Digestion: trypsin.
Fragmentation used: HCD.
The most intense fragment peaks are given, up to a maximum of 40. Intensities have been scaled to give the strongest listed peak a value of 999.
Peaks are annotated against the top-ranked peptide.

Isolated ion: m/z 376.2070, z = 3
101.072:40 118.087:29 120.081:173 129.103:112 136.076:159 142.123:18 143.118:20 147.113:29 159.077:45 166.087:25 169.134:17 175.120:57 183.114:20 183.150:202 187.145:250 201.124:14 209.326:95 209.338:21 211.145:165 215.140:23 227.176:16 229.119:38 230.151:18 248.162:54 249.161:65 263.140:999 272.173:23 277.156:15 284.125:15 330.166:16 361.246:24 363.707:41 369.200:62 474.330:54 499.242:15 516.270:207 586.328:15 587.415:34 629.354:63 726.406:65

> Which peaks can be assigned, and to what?
175.120 y1+ +R, 369.200 y3+ +GH, 516.270 y4+ +F, 629.354 y5+ +I, 726.406 y6+ +P, 363.707 y6++, 215.140 b2+ +TI, 330.166 b3+ +D, 499.242 y4-NH3+, 187.145 a2+, 284.125 int. DAP, 120.081 imm F

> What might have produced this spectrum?
TIDAPIFGHR (0.99)

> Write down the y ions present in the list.
y1, y3, y4, y5 and y6.

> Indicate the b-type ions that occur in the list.
b2 and b3.

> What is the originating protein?
(S)-2-hydroxy-acid oxidase (CG18003-RC, A1Z8D2), residues 190 to 199 (not unique: other genes encoding it, 3).

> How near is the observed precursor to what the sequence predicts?
Calculated m/z 376.2050 implies an error of +5.4 ppm.